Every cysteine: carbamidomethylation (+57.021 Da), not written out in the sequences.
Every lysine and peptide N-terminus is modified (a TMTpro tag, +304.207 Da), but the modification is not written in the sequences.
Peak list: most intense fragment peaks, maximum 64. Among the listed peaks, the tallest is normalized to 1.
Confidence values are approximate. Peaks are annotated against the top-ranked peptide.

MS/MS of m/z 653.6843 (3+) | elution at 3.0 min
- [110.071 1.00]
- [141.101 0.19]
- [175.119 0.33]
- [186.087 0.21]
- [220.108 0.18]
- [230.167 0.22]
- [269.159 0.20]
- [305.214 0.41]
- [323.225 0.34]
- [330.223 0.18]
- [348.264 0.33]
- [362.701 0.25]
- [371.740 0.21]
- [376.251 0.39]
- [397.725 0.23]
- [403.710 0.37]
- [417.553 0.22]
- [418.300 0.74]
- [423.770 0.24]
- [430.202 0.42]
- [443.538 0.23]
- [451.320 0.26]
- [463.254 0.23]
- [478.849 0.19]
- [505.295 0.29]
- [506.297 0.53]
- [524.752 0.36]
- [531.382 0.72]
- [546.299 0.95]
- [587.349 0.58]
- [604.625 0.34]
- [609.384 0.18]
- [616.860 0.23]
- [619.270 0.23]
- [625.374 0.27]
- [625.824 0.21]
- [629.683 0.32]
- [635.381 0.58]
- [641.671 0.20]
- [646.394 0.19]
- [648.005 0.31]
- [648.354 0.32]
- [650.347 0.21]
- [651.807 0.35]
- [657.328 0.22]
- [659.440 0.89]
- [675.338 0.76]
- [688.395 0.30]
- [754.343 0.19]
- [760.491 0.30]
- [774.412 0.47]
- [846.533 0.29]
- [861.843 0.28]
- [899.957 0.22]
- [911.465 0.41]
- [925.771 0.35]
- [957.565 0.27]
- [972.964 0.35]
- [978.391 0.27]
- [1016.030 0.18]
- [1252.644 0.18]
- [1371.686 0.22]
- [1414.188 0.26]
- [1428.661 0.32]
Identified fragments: 110.071 (imm. H), 175.119 (y1), 305.214 (intact tag), 418.300 (b1), 430.202 (y4-NH3), 531.382 (b2), 546.299 (y5), 648.005 (parent-NH3^3), 657.328 (y6-H2O), 659.440 (b3), 675.338 (y6), 760.491 (b4), 774.412 (y7), 911.465 (y8), 1428.661 (y12)
Potential peptides:
#1 LIQTCQHVEVNASR	99%
Modifications: only the fixed ones | Matched intensity: 38% | Bond coverage: 9 of 13 | Measured neutral mass: 1958.031 Da | Stretches of unproven order: C5-Q6, V10-S13

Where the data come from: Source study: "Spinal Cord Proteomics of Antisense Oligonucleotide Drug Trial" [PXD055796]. Sample species: Homo sapiens. The sample: run type: fraction series; material: spinal cord tissue; extract: high-pH reversed-phase peptide fraction; fraction: 86. The protease used was trypsin. Tandem mass spectra were obtained on Orbitrap Astral by means of HCD fragmentation.